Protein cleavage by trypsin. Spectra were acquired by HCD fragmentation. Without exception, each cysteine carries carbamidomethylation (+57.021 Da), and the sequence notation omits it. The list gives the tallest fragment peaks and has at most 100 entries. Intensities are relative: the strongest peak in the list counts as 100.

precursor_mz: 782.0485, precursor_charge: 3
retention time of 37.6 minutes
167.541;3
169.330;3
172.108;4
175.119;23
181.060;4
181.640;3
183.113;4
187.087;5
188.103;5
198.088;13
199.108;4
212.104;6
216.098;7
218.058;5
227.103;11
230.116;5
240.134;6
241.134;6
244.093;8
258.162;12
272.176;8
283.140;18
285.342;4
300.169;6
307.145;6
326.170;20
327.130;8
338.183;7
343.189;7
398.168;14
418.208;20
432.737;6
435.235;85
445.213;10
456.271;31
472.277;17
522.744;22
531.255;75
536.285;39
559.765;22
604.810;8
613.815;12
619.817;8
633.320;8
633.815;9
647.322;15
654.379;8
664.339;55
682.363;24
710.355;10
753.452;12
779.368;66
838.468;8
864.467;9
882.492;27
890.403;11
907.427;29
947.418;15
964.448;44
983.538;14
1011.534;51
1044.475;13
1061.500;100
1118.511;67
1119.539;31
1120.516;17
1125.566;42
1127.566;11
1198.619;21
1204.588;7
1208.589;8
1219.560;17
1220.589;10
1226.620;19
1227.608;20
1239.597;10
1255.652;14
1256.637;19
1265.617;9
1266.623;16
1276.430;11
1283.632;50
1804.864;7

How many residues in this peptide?
20 residues.

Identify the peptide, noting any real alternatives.
IWRPEVTENTGPGQDQTPYR 0.99

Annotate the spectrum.
175.119  y1
188.103  internal NT-CO
198.088  internal NT-H2O
199.108  internal TP
212.104  internal GPG
216.098  internal NT
227.103  internal PE
230.116  internal QT
244.093  internal EN
272.176  a2
283.140  internal PGQ
300.169  b2
326.170  internal PEV
338.183  y2
343.189  internal WR
398.168  internal PGQD
418.208  y3-NH3
432.737  b7-H2O 2+
435.235  y3
445.213  y7-H2O 2+
456.271  b3
522.744  y9-NH3 2+
531.255  y9 2+
536.285  y4
559.765  y10 2+
604.810  b10-H2O 2+
613.815  b10 2+
633.320  b11-H2O 2+
633.815  b11-NH3 2+
647.322  y5-NH3
664.339  y5
682.363  b5
710.355  b13-H2O 2+
779.368  y6
864.467  b7-H2O
882.492  b7
890.403  y7-NH3
907.427  y7
947.418  y8-NH3
964.448  y8
983.538  a8
1011.534  b8
1044.475  y9-NH3
1061.500  y9
1118.511  y10
1125.566  b9
1198.619  a10
1208.589  b10-H2O
1219.560  y11
1226.620  b10
1265.617  b11-H2O
1266.623  b11-NH3
1283.632  b11

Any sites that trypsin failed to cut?
No missed cleavages.

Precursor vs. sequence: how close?
A theoretical m/z of 782.0487 puts the error at -0.3 ppm.

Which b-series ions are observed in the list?
b2, b3, b5, b7, b8, b9, b10 and b11.

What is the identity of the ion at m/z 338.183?
The annotation at m/z 338.183 is y2, which stands for the last 2 residues (YR), charge 1+.